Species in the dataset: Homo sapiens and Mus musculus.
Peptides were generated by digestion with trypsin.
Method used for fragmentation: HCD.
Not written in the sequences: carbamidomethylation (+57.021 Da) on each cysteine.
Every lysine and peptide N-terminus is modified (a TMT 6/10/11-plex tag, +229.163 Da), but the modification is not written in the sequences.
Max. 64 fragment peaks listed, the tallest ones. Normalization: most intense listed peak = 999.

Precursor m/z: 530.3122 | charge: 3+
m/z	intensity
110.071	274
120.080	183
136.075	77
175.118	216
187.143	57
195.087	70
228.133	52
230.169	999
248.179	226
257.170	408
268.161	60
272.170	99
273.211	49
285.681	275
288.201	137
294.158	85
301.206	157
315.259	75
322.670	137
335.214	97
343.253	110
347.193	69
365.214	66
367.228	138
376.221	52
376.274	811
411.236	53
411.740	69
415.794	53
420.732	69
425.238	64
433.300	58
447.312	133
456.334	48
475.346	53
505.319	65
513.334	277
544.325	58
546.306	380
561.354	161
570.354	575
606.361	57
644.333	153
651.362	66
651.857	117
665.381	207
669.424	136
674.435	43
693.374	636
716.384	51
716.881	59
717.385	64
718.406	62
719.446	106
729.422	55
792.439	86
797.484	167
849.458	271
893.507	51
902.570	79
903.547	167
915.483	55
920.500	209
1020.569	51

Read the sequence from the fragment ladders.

Precursor m/z 530.3122, charge 3+, neutral mass 1587.915 Da.

y-ion series, C-terminus onward, starting at 19.018 (water plus a proton):
y1 376.274: +357.256 = K(+229.16)
y2 513.334: +137.060 = H
y3 570.354: +57.020 = G
y4 669.424: +99.070 = V
y? 797.484: +128.060 = possibly Q, or A + G
Remainder from the last y ion to MH+: 791.44 = a gap, left open

b series (read from the N-terminus; start 1.007, a proton):
b1 301.206: +300.199 = A with the terminal +229.16
b? 546.306: +245.100 = possibly M + N
b? 693.374: +147.068 = F
b? 792.439: +99.065 = V
b? 849.458: +57.019 = G
b? 920.500: +71.042 = A

Combined: A[245.100]FVGAVGHK. These steps give only the mass of each gap.

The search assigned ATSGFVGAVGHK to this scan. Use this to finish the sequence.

245.100 = TSG (calculated 245.101)
The peptide's calculated mass is 1587.914 Da.

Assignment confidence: secure, 99%
Peak annotations: imm. H 110.071 | imm. F 120.080 | int(GH) 195.087 | int(VGA) 228.133 | tag ion 230.169 | y2++ 257.170 | a1 273.211 | y3++ 285.681 | b1 301.206 | y4++ 335.214 | y1 376.274 | y2 513.334 | b4 546.306 | y3 570.354 | a5 665.381 | y4 669.424 | b5 693.374 | b6 792.439 | y6 797.484 | b7 849.458 | b8 920.500